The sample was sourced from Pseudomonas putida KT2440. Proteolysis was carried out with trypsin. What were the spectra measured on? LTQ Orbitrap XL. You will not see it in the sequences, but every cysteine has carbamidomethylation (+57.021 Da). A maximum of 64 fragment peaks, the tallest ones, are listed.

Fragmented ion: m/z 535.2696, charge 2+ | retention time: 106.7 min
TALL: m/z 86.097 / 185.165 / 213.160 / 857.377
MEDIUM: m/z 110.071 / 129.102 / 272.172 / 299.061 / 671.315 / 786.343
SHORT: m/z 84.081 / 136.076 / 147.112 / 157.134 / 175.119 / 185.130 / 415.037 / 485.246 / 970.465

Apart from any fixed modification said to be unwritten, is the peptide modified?
None.

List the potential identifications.
VLADGEFYR (confident, 99%)

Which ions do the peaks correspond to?
175.119	y(1)
485.246	y(3)
671.315	y(5)
786.343	y(6)
857.377	y(7)
970.465	y(8)
213.160	b(2)
185.165	a(2)
157.134	int(LA-CO)
185.130	int(LA)
86.097	immonium L/I
136.076	immonium Y

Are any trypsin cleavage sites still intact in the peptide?
None present.